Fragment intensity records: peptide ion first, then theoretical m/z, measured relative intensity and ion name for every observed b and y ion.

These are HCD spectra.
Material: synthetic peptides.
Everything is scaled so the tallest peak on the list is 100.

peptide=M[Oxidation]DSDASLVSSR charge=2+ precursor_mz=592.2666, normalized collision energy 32
175.119(8%) y1;262.151(9%) y2;263.070(77%) b2;349.183(71%) y3;350.102(19%) b3;
448.251(58%) y4;465.129(18%) b4;536.166(7%) b5;561.336(47%) y5;623.198(3%) b6;
648.367(100%) y6;719.405(77%) y7;736.282(2%) b7;834.432(77%) y8;921.464(93%) y9;
1036.491(37%) y10

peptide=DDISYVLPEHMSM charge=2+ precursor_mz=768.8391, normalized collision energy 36
150.058(13%) y1;231.061(38%) b2;237.090(6%) y2;344.145(31%) b3;368.131(2%) y3;
431.177(23%) b4;505.190(46%) y4;594.241(6%) b5;634.232(7%) y5;693.309(10%) b6;
694.314(2%) b12^2+;731.285(100%) y6;806.393(2%) b7;844.369(35%) y7;943.438(11%) y8;
1106.501(6%) y9;1193.533(11%) y10

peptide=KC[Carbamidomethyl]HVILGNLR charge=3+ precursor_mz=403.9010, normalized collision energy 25
175.119(4%) y1;213.600(3%) b3^2+;230.137(1%) y4^2+;263.134(13%) b4^2+;286.679(8%) y5^2+;
288.203(2%) y2;289.133(1%) b2;319.676(30%) b5^2+;343.221(4%) y6^2+;376.218(14%) b6^2+;
392.756(1%) y7^2+;402.246(7%) y3;404.729(2%) b7^2+;426.192(32%) b3;459.267(73%) y4;
461.285(2%) y8^2+;461.750(1%) b8^2+;518.292(1%) b9^2+;525.260(48%) b4;541.300(6%) y9^2+;
572.352(100%) y5;638.344(14%) b5;685.436(15%) y6;751.428(1%) b6;784.504(1%) y7

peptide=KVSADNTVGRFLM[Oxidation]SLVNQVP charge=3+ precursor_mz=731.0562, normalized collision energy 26
116.071(52%) y1;215.139(8%) y2;228.171(2%) b2;408.217(2%) b8^2+;501.267(3%) b5;
514.778(5%) b10^2+;615.310(1%) b6;644.854(4%) b12^2+;718.372(12%) b13^2+;761.888(18%) b14^2+;
818.430(46%) b15^2+;867.964(71%) b16^2+;924.985(30%) b17^2+;989.015(100%) b18^2+;1016.544(3%) y9;
1028.548(35%) b10;1038.549(56%) b19^2+

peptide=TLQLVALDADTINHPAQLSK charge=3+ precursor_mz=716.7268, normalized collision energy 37
147.113(17%) y1;215.139(43%) b2;234.145(33%) y2;343.198(57%) b3;347.229(15%) y3;
390.722(1%) y7^2+;447.743(3%) y8^2+;456.282(16%) b4;475.287(8%) y4;546.325(11%) y5;
554.809(9%) y10^2+;612.323(3%) y11^2+;643.377(100%) y6;647.841(12%) y12^2+;705.355(13%) y13^2+;
753.402(3%) b14^2+;761.897(9%) y14^2+;780.436(20%) y7;797.415(11%) y15^2+;846.949(4%) y16^2+;
894.479(33%) y8;903.491(1%) y17^2+;1007.563(14%) y9;1108.611(17%) y10;1223.638(19%) y11;
1294.675(12%) y12;1409.702(18%) y13;1505.796(1%) b14;1522.786(5%) y14;1593.823(6%) y15;
1692.891(2%) y16

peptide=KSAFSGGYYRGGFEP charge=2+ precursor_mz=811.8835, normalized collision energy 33
116.071(46%) y1;216.134(23%) b2;287.171(18%) b3;559.275(12%) b10^2+;689.831(14%) b13^2+;
754.352(55%) b14^2+;825.389(17%) y7;1045.474(13%) y9;1102.495(53%) y10;1189.527(100%) y11;
1336.596(23%) y12;1407.633(15%) y13;1494.665(23%) y14

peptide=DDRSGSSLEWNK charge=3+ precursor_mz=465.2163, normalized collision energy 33
131.081(1%) y2^2+;147.113(68%) y1;231.061(4%) b2;261.156(73%) y2;309.628(2%) b6^2+;
345.184(6%) y5^2+;353.144(4%) b7^2+;387.162(9%) b3;447.235(74%) y3;474.194(5%) b4;
474.207(5%) b9^2+;531.216(33%) b5;576.278(100%) y4;618.248(30%) b6;689.362(20%) y5;
705.280(78%) b7;776.394(7%) y6;818.364(12%) b8;947.406(4%) b9

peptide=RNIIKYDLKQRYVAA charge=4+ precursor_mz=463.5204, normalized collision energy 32
161.092(30%) y2;249.163(1%) b4^2+;260.160(2%) y3;271.151(22%) b2;313.211(1%) b5^2+;
384.235(79%) b3;394.742(18%) b6^2+;418.243(10%) y7^2+;452.254(100%) y11^3+;452.256(100%) b7^2+;
474.785(18%) y8^2+;476.953(24%) b11^3+;497.319(61%) b4;508.798(7%) b8^2+;531.307(31%) b12^3+;
532.298(4%) y9^2+;564.330(44%) b13^3+;572.846(7%) b9^2+;579.325(16%) y5;588.009(31%) b14^3+;
613.830(14%) y10^2+;625.414(22%) b5;677.878(26%) y11^2+;707.383(32%) y6;714.925(2%) b11^2+;
734.420(1%) y12^2+;788.478(9%) b6;796.457(3%) b12^2+;835.478(6%) y7;845.991(2%) b13^2+;
903.505(13%) b7;948.562(3%) y8;1063.589(4%) y9;1226.653(1%) y10

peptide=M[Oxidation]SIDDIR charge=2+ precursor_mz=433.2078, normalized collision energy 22
175.119(21%) y1;235.075(29%) b2;288.203(100%) y2;348.159(19%) b3;403.230(21%) y3;
518.257(81%) y4;578.213(18%) b5;631.341(54%) y5;718.373(31%) y6

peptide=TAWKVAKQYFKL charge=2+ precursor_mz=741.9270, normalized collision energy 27
132.102(2%) y1;173.092(11%) b2;260.197(45%) y2;359.171(16%) b3;407.265(13%) y3;
487.266(8%) b4;562.845(15%) y9^2+;570.329(9%) y4;586.335(23%) b5;612.332(10%) b10^2+;
655.885(43%) y10^2+;657.372(17%) b6;676.380(100%) b11^2+;691.403(8%) y11^2+;698.387(12%) y5;
785.467(6%) b7;826.482(12%) y6;897.519(30%) y7;913.525(8%) b8;996.588(40%) y8;
1076.589(9%) b9;1124.683(20%) y9;1223.657(36%) b10;1310.762(3%) y10

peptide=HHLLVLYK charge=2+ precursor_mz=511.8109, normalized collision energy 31
147.113(93%) y1;251.150(26%) b4^2+;275.125(98%) b2;300.684(5%) b5^2+;310.176(100%) y2;
388.209(26%) b3;423.260(28%) y3;443.281(100%) y7^2+;501.293(32%) b4;522.329(19%) y4;
600.362(86%) b5;635.413(29%) y5;713.446(69%) b6;748.497(90%) y6;876.509(16%) b7;
885.556(54%) y7

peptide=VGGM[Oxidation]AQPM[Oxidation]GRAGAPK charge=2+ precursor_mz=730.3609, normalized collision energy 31
147.113(2%) y1;214.119(3%) b3;244.166(61%) y2;315.203(2%) y3;361.154(14%) b4;
432.191(9%) b5;443.261(2%) y5;450.740(3%) y9^2+;560.250(24%) b6;573.263(2%) b12^2+;
608.782(6%) b13^2+;623.805(2%) y12^2+;652.316(11%) y13^2+;656.384(8%) y7;657.308(2%) b14^2+;
680.827(14%) y14^2+;900.472(100%) y9;1028.531(14%) y10;1099.568(10%) y11;1216.556(28%) b13

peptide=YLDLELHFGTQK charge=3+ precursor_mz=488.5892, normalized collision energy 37
138.089(1%) y2^2+;147.113(33%) y1;275.171(10%) y2;277.155(15%) b2;359.188(28%) y6^2+;
376.219(12%) y3;392.182(8%) b3;415.730(16%) y7^2+;433.241(45%) y4;480.251(8%) y8^2+;
536.793(14%) y9^2+;580.309(100%) y5;594.306(14%) y10^2+;650.848(3%) y11^2+;717.368(75%) y6;
830.452(37%) y7;959.495(28%) y8;1072.579(7%) y9;1187.605(5%) y10